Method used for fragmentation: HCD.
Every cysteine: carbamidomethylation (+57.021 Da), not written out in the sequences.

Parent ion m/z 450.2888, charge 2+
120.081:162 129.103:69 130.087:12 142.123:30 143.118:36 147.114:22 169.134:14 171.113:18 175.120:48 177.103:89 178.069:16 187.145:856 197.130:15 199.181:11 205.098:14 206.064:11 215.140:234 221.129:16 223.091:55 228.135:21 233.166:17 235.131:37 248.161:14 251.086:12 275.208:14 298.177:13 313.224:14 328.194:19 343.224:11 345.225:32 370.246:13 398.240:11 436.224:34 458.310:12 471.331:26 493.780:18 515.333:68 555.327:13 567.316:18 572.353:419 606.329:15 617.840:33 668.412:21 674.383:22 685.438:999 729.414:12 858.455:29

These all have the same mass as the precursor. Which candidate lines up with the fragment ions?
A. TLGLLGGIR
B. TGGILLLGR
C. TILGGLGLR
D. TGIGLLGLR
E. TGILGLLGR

Final answer: C, TILGGLGLR. For the b and y ions, the match counts are 6 for A, 3 for B, 8 for C, 3 for D and 4 for E.

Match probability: 99%
Peak identities:
m/z 143.118: int. LG-CO
m/z 171.113: int. LG
m/z 175.120: y1
m/z 187.145: a2
m/z 197.130: b2-H2O
m/z 215.140: b2
m/z 228.135: int. LGG
m/z 343.224: y7++
m/z 345.225: y3
m/z 458.310: y4
m/z 515.333: y5
m/z 555.327: y6-NH3
m/z 572.353: y6
m/z 668.412: y7-NH3
m/z 685.438: y7